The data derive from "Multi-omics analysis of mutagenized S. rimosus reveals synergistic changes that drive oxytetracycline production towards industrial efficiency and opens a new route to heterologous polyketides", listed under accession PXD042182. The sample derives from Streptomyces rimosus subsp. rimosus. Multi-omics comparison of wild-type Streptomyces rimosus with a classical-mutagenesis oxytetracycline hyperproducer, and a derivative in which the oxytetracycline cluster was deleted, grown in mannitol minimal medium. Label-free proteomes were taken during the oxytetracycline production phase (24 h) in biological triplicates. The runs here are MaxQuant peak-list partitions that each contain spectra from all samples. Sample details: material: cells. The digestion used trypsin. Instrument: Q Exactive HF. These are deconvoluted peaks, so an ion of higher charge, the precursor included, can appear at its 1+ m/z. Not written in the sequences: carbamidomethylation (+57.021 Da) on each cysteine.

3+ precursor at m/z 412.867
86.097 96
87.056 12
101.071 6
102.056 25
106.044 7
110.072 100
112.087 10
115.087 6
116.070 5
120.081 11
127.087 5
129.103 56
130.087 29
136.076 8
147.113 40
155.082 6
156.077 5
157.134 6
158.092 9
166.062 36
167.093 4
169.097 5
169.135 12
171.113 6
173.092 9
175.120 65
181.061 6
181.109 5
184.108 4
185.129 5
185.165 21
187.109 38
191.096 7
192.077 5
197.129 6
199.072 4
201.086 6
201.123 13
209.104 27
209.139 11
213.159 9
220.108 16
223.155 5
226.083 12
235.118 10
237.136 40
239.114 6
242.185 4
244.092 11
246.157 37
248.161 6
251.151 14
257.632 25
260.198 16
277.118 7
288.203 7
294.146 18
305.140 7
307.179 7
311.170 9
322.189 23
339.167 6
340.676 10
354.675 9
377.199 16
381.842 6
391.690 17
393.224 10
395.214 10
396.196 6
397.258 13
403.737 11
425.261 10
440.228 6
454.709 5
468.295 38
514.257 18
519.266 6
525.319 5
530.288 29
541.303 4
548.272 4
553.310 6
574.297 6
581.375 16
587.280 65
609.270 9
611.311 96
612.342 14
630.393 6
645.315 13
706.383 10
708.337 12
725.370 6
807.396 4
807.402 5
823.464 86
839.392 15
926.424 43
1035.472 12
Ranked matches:
1. NPVSGHDHFAR (firm, 99%)
Modified residues: none; Share of listed intensity explained: 24%; Cleavages seen: 8 of 10; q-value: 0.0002; Protein match: Polyphosphate kinase (ppk, A0ABY3Z0C2); Protein positions: 270-280; Precursor neutral mass: 1235.579 Da
Assignments: 110.072 -> imm H, 175.120 -> y1, 926.424 -> y8, 246.157 -> y2, 530.288 -> y4, 294.146 -> b3-NH3, 391.690 -> y6²⁺, 839.392 -> y7, 645.315 -> y5, 87.056 -> a1, 120.081 -> imm F, 393.224 -> y3, 112.087 -> imm R-NH3, 158.092 -> y1-NH3, 311.170 -> b3, 454.709 -> y8-H2O²⁺, 184.108 -> a2